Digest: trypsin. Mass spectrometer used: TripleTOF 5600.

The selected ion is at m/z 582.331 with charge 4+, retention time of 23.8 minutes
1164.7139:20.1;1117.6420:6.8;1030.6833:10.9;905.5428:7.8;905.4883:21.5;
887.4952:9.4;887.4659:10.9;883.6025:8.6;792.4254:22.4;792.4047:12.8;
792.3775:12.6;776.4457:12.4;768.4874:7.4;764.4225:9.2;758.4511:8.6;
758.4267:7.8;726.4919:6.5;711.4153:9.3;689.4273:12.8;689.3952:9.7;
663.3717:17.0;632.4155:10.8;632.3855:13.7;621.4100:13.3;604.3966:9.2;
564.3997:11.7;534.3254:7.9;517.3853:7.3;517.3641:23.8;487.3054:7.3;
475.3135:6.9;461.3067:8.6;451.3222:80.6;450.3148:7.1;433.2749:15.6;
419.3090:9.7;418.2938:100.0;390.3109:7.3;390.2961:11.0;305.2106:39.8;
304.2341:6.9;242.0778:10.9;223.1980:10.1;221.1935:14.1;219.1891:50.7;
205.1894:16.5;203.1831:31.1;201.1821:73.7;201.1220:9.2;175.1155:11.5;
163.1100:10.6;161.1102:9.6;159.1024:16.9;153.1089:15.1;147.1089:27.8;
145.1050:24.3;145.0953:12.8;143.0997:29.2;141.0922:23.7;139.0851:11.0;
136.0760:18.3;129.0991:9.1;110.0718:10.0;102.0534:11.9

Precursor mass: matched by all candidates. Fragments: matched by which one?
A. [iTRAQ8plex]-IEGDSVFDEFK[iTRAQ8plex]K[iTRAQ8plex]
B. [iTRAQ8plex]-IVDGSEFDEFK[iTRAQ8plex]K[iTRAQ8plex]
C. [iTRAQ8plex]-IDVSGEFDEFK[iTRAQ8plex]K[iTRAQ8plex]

It's B: [iTRAQ8plex]-IVDGSEFDEFK[iTRAQ8plex]K[iTRAQ8plex]. Matched b and y ions stand at 6 for A, 10 for B and 8 for C.

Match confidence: 99%
Annotated peaks: 102.0534 is immonium E, 305.2106 is cleaved tag, 390.2961 is a1, 418.2938 is b1, 451.3222 is y1, 517.3641 is b2, 604.3966 is a3, 632.3855 is b3, 689.4273 is b4, 711.4153 is y6++, 758.4267 is b5-H2O, 776.4457 is b5, 883.6025 is y2, 887.4659 is b6-H2O, 905.4883 is b6, 1030.6833 is y3